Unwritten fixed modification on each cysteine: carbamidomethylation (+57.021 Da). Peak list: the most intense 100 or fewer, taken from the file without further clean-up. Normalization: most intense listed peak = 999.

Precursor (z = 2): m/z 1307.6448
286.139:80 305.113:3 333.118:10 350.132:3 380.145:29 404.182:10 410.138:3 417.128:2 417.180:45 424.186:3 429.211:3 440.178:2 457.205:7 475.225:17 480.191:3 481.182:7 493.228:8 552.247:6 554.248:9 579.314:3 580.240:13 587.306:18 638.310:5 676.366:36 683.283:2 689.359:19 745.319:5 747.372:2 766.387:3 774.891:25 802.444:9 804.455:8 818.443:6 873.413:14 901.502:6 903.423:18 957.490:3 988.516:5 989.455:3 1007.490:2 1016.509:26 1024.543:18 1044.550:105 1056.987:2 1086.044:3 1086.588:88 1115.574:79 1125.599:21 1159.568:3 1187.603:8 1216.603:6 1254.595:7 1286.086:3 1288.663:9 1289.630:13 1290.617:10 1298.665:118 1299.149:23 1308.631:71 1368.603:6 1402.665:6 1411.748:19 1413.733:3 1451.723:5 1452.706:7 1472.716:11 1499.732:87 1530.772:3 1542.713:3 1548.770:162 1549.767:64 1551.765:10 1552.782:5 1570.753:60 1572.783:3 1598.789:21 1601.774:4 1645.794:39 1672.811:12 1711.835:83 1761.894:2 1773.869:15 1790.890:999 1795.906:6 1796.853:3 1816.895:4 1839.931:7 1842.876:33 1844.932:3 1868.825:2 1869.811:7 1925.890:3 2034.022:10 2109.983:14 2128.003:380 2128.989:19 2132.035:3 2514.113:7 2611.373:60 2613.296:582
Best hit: IGLCHGHQIVPWGDPESLAMLQR (prob. 60%) or anything else (prob. 40%)
Matched peaks:
* 1044.550 = y9
* 1499.732 = y13
* 1115.574 = b10
* 1570.753 = b14
* 1016.509 = b9
* 1299.149 = precursor-NH3^2+
* 1598.789 = y14
* 903.423 = b8
* 2034.022 = y18
* 1839.931 = y16
* 1402.665 = y12
* 1216.603 = y11
* 988.516 = a9
* 638.310 = b6
* 1159.568 = y10
* 1086.044 = y19^2+
* 1796.853 = b16

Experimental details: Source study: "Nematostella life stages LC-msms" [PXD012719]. Taxonomy: Nematostella vectensis. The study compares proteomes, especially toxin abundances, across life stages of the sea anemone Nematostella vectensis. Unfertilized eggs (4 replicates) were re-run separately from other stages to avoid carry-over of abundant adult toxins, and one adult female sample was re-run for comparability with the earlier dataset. Protein digestion was performed with trypsin. Spectra from Q Exactive. Peaks come from MaxQuant's processed lists, in which most multiply charged fragments are given as 1+.